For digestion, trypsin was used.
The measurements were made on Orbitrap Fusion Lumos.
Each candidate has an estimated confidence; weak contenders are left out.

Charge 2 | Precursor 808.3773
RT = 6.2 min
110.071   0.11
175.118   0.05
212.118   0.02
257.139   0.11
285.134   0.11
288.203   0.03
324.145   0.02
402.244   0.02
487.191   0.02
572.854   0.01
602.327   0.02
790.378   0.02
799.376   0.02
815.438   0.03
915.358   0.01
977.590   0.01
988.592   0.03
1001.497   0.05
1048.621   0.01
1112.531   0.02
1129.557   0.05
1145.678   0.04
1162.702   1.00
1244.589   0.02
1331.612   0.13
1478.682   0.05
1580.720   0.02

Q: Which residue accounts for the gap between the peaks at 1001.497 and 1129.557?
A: The difference is 128.060, which corresponds to glutamine (Q), residue mass 128.059.

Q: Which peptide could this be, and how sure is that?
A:
  HFSDQGENVAEINR (99%)

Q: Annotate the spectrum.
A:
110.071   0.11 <imm(H)>
175.118   0.05 <y1>
212.118   0.02 <?>
257.139   0.11 <a2>
285.134   0.11 <b2>
288.203   0.03 <?>
324.145   0.02 <?>
402.244   0.02 <y3>
487.191   0.02 <b4>
572.854   0.01 <?>
602.327   0.02 <y5>
790.378   0.02 <?>
799.376   0.02 <precursor-H2O²⁺>
815.438   0.03 <y7>
915.358   0.01 <b8>
977.590   0.01 <?>
988.592   0.03 <?>
1001.497   0.05 <y9>
1048.621   0.01 <?>
1112.531   0.02 <y10-NH3>
1129.557   0.05 <y10>
1145.678   0.04 <?>
1162.702   1.00 <?>
1244.589   0.02 <y11>
1331.612   0.13 <y12>
1478.682   0.05 <y13>
1580.720   0.02 <?>

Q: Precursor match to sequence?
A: Against the calculated m/z of 808.3766, the error is +0.9 ppm.

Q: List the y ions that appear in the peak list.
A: y1, y3, y5, y7, y9, y10, y11, y12 and y13.